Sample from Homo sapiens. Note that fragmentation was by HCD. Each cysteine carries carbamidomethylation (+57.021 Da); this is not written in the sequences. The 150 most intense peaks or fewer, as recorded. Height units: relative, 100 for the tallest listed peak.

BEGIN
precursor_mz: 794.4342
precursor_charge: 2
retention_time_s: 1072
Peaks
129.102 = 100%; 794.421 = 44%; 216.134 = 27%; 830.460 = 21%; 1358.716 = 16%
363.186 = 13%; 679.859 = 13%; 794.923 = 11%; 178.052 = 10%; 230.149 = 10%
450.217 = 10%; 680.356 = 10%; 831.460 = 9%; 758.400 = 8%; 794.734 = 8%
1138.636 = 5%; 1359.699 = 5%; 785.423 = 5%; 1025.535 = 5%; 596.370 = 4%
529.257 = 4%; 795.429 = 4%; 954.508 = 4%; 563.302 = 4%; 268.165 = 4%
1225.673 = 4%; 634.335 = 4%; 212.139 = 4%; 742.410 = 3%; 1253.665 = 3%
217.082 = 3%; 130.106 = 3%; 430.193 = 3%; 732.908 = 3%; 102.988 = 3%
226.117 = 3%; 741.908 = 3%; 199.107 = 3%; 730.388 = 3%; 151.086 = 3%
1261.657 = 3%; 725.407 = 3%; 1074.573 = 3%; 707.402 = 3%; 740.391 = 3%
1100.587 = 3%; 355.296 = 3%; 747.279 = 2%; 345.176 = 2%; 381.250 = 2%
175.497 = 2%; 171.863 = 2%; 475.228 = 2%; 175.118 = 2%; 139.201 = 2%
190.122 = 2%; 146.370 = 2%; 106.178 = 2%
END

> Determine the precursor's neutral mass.
1586.854 Da = 2 × (m/z − 1.00728).

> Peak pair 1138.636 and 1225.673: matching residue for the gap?
Gap 87.037: serine (S), residue mass 87.032.

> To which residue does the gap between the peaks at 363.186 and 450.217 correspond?
The peaks are 87.031 apart, matching serine (S) with residue mass 87.032.

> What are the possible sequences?
  KTPSTGSVPVALSKES [0.99]

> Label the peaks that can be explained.
212.139: b2-H2O; 217.082: y2-H2O; 230.149: b2; 268.165: int. PVA; 345.176: y3-H2O; 363.186: y3; 381.250: int. PVAL; 430.193: int. PSTGS; 450.217: y4; 529.257: int. PSTGSV; 563.302: y5; 596.370: int. PVALSK; 634.335: y6; 679.859: y14^2+; 680.356: y14^2+ iso1; 730.388: y15^2+; 732.908: b15-H2O^2+; 740.391: b8-H2O; 741.908: b15^2+; 742.410: b15^2+ iso1; 758.400: b8; 785.423: p-H2O^2+; 830.460: y8; 831.460: y8 iso1; 1138.636: b12; 1225.673: b13; 1261.657: y13; 1358.716: y14

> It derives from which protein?
Transmembrane protein 190 (TMEM190, Q8WZ59), residues 137 to 152.

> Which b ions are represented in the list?
b2, b8, b12, b13 and b15.

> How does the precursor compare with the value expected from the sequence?
Theory gives m/z 794.4331; the error is then +1.4 ppm.

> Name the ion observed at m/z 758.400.
The signal at m/z 758.400 corresponds to b8, namely the first 8 residues (KTPSTGSV), charge 1+.